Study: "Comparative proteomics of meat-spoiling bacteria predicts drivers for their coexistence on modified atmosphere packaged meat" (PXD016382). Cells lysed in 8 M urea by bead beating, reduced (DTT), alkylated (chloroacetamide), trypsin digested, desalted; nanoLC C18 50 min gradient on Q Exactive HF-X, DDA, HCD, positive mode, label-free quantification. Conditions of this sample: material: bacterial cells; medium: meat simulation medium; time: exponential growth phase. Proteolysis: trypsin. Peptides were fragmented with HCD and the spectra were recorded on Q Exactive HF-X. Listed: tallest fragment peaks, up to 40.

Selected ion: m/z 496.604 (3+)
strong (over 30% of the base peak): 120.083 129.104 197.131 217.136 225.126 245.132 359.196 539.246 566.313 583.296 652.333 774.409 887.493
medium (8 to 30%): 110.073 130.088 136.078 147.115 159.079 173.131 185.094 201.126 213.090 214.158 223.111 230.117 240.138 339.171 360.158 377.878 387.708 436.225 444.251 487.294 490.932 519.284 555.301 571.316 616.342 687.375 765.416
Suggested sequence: QLDPFLSAEKPDK, probability 0.99
Formula: C67H106N16O22 | Backbone bonds with an ion: 8 of 12 | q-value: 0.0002 | Neutral mass: 1486.790 Da
What each peak is: imm(F) (120.083), y1-H2O (129.104), y1-NH3 (130.088), y1 (147.115), internal SA (159.079), internal LS-CO (173.131), internal DP-CO (185.094), internal LS (201.126), internal DP (213.090), a2 (214.158), internal PF-CO (217.136), b2-NH3 (225.126), internal PF (245.132), b3-H2O (339.171), y3 (359.196), internal DPF (360.158), y10^3+ (377.878), y7^2+ (387.708), b4-H2O (436.225), y8^2+ (444.251), y4 (487.294), y10^2+ (566.313), b5-H2O (583.296), y5 (616.342), y6 (687.375), y7 (774.409), y8 (887.493)